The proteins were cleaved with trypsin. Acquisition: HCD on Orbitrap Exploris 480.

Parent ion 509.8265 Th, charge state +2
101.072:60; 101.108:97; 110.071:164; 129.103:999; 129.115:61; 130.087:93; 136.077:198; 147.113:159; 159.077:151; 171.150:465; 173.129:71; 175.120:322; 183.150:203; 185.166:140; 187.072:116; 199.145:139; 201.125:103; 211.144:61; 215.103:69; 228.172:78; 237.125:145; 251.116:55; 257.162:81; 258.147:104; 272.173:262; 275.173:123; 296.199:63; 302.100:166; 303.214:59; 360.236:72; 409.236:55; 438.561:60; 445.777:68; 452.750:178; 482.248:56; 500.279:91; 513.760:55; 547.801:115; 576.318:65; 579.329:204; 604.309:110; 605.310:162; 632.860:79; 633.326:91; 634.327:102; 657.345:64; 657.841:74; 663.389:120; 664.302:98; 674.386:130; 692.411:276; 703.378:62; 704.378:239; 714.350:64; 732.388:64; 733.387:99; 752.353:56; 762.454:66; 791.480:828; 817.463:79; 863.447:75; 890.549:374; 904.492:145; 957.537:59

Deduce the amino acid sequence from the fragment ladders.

The precursor m/z of 509.8265 at charge 2+ translates to a neutral mass of 1017.638 Da.

y fragments, read from the C-terminus, starting with one water and one proton (19.018):
y1 147.113: +128.095 = K
y2 303.214: +156.101 = R
y4 579.329: +276.115 = a gap consistent with E + F
y5 692.411: +113.082 = L/I
y6 791.480: +99.069 = V
y7 890.549: +99.069 = V
From the final y ion to the full peptide (MH+): 128.10 = K

Putting the steps together: KVVL<gap 276.115>RK. This is not a full sequence. L stands for leucine or isoleucine, which have the same mass.

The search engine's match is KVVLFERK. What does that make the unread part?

276.115: FE, 276.111 by calculation
The whole peptide comes to 1017.634 Da, against 1017.638 measured.

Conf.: very high
Fragment assignments: 147.113 is y1 +K, 303.214 is y2 +R, 579.329 is y4 +FE, 692.411 is y5 +L, 791.480 is y6 +V, 890.549 is y7 +V, 445.777 is y7++, 228.172 is b2 +KV, 129.103 is y1-H2O, 130.087 is y1-NH3, 211.144 is b2-NH3, 101.108 is a1, 129.115 is immonium R